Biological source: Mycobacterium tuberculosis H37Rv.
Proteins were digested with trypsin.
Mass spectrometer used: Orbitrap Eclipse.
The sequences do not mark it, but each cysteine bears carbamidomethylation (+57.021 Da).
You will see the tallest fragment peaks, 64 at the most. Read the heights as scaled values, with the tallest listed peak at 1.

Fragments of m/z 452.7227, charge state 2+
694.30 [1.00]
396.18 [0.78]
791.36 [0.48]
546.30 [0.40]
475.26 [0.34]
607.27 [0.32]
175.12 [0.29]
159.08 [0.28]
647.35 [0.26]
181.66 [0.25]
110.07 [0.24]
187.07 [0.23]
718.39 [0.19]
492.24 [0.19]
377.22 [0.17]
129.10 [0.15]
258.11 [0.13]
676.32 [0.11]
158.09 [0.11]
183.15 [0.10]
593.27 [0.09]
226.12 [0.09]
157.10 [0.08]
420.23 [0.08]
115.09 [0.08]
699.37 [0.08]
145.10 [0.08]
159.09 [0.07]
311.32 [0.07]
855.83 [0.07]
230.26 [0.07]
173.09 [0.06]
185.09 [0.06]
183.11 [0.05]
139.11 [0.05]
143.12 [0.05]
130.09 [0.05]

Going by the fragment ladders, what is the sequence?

The precursor is at m/z 452.7227, its charge is 2+, and its neutral mass is 903.431 Da.

The y ladder begins at 19.018 (water plus a proton) and is read from the C-terminus:
y1 175.12: +156.10 = R
y3 377.22: +202.10 = tentatively T + T
y4 492.24: +115.02 = D
y5 607.27: +115.03 = D
y6 694.30: +87.03 = S
y7 791.36: +97.06 = P
From the last y ion to the intact peptide (MH+): 113.08 = L/I

That gives LPSDD<gap 202.10>R; these steps do not settle the rest. L is written for L/I.

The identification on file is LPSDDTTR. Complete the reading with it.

The gap of 202.10 is TT, calculated 202.095.
Total: 903.430 Da calculated, 903.431 Da from the precursor.

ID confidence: confident, 99%
Peak assignments: internal-PS-CO at 157.10, y1-NH3 at 158.09, y1 at 175.12, a2 at 183.15, internal-PS at 185.09, y3 at 377.22, y7²⁺ at 396.18, y4 at 492.24, y5 at 607.27, y6 at 694.30, y7 at 791.36